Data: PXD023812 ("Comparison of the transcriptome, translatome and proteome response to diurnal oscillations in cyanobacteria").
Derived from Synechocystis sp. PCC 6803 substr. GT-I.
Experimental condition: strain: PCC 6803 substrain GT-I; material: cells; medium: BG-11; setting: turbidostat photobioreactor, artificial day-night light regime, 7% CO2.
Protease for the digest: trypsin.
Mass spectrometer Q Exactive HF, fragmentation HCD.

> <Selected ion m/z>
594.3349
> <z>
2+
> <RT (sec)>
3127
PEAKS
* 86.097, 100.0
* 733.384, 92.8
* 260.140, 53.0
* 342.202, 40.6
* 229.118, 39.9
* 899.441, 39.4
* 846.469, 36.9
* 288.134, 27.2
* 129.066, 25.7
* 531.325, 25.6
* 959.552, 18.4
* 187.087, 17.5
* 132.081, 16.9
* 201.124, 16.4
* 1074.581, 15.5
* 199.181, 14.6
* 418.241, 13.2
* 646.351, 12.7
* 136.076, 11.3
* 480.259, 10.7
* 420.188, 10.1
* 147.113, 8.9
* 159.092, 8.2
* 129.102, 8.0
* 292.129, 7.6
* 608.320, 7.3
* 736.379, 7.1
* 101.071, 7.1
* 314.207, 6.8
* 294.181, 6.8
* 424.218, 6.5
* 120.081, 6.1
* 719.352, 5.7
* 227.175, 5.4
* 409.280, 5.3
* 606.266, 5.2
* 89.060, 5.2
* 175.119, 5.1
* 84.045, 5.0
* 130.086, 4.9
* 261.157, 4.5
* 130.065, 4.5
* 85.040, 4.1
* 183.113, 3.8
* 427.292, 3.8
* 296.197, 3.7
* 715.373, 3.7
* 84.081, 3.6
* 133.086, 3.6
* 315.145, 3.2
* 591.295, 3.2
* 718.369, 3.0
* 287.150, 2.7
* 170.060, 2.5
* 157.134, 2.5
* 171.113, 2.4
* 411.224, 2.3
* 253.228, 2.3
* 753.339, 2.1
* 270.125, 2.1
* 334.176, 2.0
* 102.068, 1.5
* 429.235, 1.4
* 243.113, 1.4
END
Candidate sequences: {"IDLISDLGSVR": "99%"}
PTMs: none | Formula: C51H90N14O18 | Error: -0.4 ppm | Share of listed intensity explained: 54% | Backbone bonds with an ion: 8 of 10 | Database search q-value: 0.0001 | Protein's organism: Synechocystis sp. | Measured neutral mass: 1186.655 Da | Order taken from the database: G8-V10
Marked peaks: 86.097 immonium L/I, 733.384 y7, 342.202 b3, 229.118 b2, 846.469 y8, 531.325 y5, 959.552 y9, 201.124 a2, 1074.581 y10, 199.181 int(LI-CO), 418.241 y4, 646.351 y6, 314.207 a3, 227.175 int(LI), 175.119 y1, 715.373 y7-H2O, 171.113 int(LG), 429.235 int(DLIS)
Looks chimeric with: TWYQQWFK, 2+, precursor 593.79. Ions: 147.113 y1, 288.134 b2, 294.181 y2, 480.259 y3, 608.320 y4, 736.379 y5, 899.441 y6